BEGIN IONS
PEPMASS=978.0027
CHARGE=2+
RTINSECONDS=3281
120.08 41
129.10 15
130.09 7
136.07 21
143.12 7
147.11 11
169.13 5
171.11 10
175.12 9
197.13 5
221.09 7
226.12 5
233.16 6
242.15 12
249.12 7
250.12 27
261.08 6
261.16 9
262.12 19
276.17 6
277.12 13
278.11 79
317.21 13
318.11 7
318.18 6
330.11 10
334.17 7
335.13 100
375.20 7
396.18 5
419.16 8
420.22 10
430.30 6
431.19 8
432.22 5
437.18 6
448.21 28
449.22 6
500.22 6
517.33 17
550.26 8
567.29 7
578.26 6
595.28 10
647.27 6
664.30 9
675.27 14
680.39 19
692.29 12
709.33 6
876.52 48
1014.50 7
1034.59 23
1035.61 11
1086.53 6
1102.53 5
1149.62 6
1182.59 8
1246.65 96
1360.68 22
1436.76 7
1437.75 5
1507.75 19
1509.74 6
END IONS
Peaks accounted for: 120.08 immonium F | 129.10 y1-H2O+ | 130.09 y1-NH3+ | 136.07 immonium Y | 143.12 internal GL-CO | 147.11 y1+ | 169.13 internal PV-CO | 171.11 internal GL | 197.13 internal PV | 221.09 internal YG | 233.16 internal LF-CO | 250.12 a2+ | 261.08 b2-NH3+ | 261.16 internal LF | 262.12 internal FN | 278.11 b2+ | 317.21 y3+ | 318.11 b3-NH3+ | 318.18 internal GLF | 334.17 internal YGL | 335.13 b3+ | 430.30 y4+ | 431.19 b4-NH3+ | 432.22 internal GLFN | 448.21 b4+ | 517.33 y5+ | 567.29 a5+ | 578.26 b5-NH3+ | 595.28 b5+ | 680.39 y6+ | 692.29 b6-NH3+ | 709.33 b6+ | 876.52 y8+ | 1034.59 y10+ | 1149.62 y11+ | 1246.65 y12+ | 1360.68 y13+ | 1507.75 y14+
Possible identities:
1. NYGLFNPDGTPVYSLGIK: 99%
Chemical formula: C91H135N21O27; Calculated monoisotopic mass: 1953.9836 Da; Precursor error: +3.7 ppm; Matched intensity: 79%; Cleavages seen: 13 of 17; Stretches of unproven order: N1-Y2, G9-T10, P11-V12, G16-I17

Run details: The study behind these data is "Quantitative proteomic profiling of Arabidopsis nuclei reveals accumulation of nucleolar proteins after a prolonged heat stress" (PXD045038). The sample was obtained from Arabidopsis thaliana. The study asks how heat stress changes the nuclear proteome of Arabidopsis seedlings. Nuclei were isolated from 15-day-old Col-0 seedlings at 22 °C, after 37 °C for 4 h or 24 h, and after 24 h recovery at 22 °C, with three biological replicates each, and analysed by label-free quantification. Sample details: strain: Col-0; material: seedling nuclei; time: 15-day-old seedlings; medium: MS medium with 1% sucrose; extract: nuclear protein extract. The proteins underwent trypsin digestion. Acquisition was done on Q Exactive Plus.